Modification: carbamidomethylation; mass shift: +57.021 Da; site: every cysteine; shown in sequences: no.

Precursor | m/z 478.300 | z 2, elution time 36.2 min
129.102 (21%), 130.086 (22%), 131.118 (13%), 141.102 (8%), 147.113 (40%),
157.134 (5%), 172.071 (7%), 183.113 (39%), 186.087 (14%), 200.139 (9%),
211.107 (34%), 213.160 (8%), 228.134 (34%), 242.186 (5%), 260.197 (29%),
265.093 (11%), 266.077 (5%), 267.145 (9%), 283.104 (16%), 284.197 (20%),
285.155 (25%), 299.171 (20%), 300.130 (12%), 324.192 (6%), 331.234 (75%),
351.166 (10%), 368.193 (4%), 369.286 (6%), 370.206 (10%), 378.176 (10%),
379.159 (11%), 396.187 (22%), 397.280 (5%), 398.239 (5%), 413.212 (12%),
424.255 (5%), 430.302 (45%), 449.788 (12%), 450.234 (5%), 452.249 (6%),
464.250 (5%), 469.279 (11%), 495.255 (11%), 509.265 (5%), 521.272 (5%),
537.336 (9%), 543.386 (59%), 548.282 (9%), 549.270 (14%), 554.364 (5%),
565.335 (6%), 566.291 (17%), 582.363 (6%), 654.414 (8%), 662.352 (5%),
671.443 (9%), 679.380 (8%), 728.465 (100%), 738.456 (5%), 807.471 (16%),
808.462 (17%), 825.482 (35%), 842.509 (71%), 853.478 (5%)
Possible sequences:
1. INGQLVALK, secure, 99%
Source protein: Cyclin-dependent kinase 15 (CDK15, Q96Q40)
Residues: 124-132
Observed mass: 954.585 Da
Residues whose order the peaks leave open: none
Peak annotations: 728.465 y7; 331.234 y3; 842.509 y8; 543.386 y5; 430.302 y4; 147.113 y1; 825.482 y8-NH3; 228.134 b2; 211.107 b2-NH3; 260.197 y2; 285.155 b3; 396.187 b4-NH3; 130.086 y1-NH3; 129.102 y1-H2O; 284.197 LVA internal; 299.171 GQL internal; 186.087 GQ internal; 413.212 b4; 300.130 NGQ internal; 200.139 a2; 267.145 b3-H2O; 671.443 y6; 213.160 LV internal; 654.414 y6-NH3; 679.380 b7-NH3; 172.071 NG internal; 242.186 y2-H2O; 398.239 GQLV internal; 397.280 LVAL internal

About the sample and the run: The sample is from Homo sapiens. Digestion protease: trypsin. Dissociation method: HCD.